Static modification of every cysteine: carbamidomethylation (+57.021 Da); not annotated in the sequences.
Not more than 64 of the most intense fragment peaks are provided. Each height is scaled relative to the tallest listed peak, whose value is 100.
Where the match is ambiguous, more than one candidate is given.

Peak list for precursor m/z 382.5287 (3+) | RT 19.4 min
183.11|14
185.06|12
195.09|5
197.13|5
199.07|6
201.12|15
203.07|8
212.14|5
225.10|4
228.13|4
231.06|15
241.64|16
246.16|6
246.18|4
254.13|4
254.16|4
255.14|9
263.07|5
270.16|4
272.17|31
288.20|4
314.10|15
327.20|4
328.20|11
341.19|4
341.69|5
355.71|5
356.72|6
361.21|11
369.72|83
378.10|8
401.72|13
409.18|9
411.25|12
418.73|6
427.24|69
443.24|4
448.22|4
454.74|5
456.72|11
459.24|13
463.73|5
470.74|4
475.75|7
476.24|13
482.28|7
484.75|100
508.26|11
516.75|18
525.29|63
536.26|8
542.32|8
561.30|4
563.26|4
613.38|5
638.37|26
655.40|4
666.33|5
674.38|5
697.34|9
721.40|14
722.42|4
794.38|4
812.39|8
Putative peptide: LDDM[Oxidation]INRPR - almost certain, 99%
PTMs: oxidation on M4
Mass error: -1.4 ppm
Bond coverage: 6 of 8
Precursor neutral mass: 1144.564 Da
Peak assignments: 201.12 a2; 254.16 y2-18; 255.14 y2-17; 272.17 y2; 328.20 y5^2; 369.72 y6-64^2; 378.10 int(DDM[Oxidation]); 401.72 y6^2; 411.25 y3-17; 427.24 y7-64^2; 459.24 y7^2; 484.75 y8-64^2; 516.75 y8^2; 525.29 y4-17; 542.32 y4; 638.37 y5-17; 655.40 y5

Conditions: The analysed material came from Homo sapiens. Digestion was done with trypsin. MS instrument: Q Exactive | fragmentation: HCD.